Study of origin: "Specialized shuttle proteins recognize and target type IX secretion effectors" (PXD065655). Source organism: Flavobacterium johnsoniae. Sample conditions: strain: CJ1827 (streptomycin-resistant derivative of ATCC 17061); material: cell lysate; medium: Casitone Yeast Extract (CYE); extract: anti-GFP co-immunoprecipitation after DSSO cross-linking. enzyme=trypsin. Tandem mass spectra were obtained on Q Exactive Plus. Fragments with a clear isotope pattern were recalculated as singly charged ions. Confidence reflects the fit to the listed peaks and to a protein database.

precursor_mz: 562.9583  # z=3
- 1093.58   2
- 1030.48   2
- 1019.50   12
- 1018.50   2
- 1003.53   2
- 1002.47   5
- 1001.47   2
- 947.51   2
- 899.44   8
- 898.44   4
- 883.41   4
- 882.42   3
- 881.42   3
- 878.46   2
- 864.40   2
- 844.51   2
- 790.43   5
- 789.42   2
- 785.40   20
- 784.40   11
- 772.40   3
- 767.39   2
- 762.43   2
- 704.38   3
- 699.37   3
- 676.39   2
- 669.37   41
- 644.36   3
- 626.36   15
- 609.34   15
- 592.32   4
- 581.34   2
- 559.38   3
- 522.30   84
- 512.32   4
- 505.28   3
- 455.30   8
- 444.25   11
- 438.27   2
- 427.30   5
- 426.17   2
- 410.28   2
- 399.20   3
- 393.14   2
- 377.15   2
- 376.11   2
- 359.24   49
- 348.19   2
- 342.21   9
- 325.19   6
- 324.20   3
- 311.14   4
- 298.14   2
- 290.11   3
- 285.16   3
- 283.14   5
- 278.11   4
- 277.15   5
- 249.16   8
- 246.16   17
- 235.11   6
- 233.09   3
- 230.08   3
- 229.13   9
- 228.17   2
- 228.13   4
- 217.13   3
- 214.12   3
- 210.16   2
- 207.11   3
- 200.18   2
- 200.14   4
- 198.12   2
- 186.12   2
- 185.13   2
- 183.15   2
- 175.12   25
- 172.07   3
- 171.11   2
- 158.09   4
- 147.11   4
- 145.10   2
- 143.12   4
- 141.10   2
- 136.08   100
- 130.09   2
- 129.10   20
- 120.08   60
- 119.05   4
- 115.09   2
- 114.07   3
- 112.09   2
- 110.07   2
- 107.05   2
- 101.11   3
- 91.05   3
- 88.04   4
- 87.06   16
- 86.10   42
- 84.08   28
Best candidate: KVNLGNYNDFYIAR - very high, 99%
Modifications: none; Mass error: +0.3 ppm; Bonds covered: 12 of 13; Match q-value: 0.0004; Taxon: Flavobacterium johnsoniae; Precursor neutral mass: 1685.853 Da; Residues whose order the peaks leave open: K1-V2
Matched peaks:
* 84.08 = imm K-NH3
* 86.10 = imm L/I
* 87.06 = imm N
* 88.04 = imm D
* 101.11 = a1+
* 112.09 = imm R-NH3
* 120.08 = imm F
* 136.08 = imm Y
* 143.12 = int. LG-CO
* 158.09 = y1-NH3+
* 171.11 = int. LG
* 172.07 = int. GN
* 175.12 = y1+
* 185.13 = int. IA
* 186.12 = int. VN-CO
* 200.14 = int. NL-CO
* 200.18 = a2+
* 210.16 = b2-H2O+
* 214.12 = int. VN
* 228.13 = int. NL
* 228.17 = b2+
* 229.13 = y2-NH3+
* 230.08 = int. ND
* 246.16 = y2+
* 249.16 = int. YI-CO
* 277.15 = int. YI
* 278.11 = int. NY
* 283.14 = int. FY-CO
* 285.16 = int. NLG
* 311.14 = int. FY
* 324.20 = b3-H2O+
* 325.19 = b3-NH3+
* 342.21 = b3+
* 348.19 = int. YIA
* 359.24 = y3+
* 377.15 = int. NDF
* 393.14 = int. YND
* 399.20 = int. NLGN
* 426.17 = int. DFY
* 427.30 = a4+
* 438.27 = b4-NH3+
* 455.30 = b4+
* 505.28 = y4-NH3+
* 512.32 = b5+
* 522.30 = y4+
* 609.34 = b6-NH3+
* 626.36 = b6+
* 669.37 = y5+
* 772.40 = b7-NH3+
* 784.40 = y6+
* 789.42 = b7+
* 881.42 = y7-NH3+
* 898.44 = y7+
* 1001.47 = b9-NH3+
* 1018.50 = b9+